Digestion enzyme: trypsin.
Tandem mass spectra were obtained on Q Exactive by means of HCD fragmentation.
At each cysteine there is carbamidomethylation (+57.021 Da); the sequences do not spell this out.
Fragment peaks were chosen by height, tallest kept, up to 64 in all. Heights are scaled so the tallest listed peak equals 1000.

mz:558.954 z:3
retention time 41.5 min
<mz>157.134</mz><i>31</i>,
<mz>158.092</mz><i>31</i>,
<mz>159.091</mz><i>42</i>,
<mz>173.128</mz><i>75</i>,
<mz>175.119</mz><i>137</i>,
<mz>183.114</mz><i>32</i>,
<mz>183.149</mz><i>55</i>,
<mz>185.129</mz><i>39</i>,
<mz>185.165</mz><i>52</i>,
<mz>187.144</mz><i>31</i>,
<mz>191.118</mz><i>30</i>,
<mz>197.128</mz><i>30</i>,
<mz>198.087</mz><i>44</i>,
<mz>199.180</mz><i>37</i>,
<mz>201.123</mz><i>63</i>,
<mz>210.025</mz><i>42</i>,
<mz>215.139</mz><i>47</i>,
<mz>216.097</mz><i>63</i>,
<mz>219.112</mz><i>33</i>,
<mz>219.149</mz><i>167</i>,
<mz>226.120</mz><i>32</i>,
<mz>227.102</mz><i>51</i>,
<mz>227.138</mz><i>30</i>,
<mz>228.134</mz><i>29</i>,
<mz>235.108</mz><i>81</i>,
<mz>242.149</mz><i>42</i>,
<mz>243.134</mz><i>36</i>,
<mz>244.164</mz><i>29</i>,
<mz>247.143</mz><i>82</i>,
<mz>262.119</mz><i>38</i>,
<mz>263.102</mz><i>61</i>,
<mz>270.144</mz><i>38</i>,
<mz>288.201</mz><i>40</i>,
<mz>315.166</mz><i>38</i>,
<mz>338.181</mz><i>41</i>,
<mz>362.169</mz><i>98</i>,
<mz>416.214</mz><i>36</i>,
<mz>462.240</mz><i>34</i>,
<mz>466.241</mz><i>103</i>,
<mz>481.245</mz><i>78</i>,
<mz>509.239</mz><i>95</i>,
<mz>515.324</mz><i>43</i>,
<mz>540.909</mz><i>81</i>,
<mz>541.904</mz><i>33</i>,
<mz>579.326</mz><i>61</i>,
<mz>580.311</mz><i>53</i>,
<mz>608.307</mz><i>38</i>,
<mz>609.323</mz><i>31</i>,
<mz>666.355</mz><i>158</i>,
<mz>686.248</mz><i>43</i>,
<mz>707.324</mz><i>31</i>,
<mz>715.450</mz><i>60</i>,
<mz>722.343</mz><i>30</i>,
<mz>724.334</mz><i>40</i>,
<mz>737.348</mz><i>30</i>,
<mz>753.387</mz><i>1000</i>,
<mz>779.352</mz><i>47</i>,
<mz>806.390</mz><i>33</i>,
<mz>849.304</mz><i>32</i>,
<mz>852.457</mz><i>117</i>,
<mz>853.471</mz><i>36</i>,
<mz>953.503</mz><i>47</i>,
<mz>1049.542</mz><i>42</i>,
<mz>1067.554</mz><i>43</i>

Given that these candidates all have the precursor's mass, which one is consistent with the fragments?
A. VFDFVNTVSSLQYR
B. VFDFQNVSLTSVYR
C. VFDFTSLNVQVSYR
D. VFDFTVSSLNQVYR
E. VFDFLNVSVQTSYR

Option A.

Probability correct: 0.99
Labelled peaks: 175.119 [y1 +R]; 338.181 [y2 +Y]; 466.241 [y3 +Q]; 579.326 [y4 +L]; 666.355 [y5 +S]; 753.387 [y6 +S]; 852.457 [y7 +V]; 953.503 [y8 +T]; 1067.554 [y9 +N]; 247.143 [b2 +VF]; 362.169 [b3 +D]; 509.239 [b4 +F]; 608.307 [b5 +V]; 722.343 [b6 +N]; 158.092 [y1-NH3]; 1049.542 [y9-H2O]; 219.149 [a2]; 481.245 [a4]; 580.311 [a5]; 173.128 [int. TV-CO]; 183.114 [int. TV-H2O]; 198.087 [int. NT-H2O]; 201.123 [int. TV]; 216.097 [int. NT]; 235.108 [int. FD-CO]; 242.149 [int. LQ]; 263.102 [int. FD]; 315.166 [int. VNT]; 416.214 [int. SSLQ]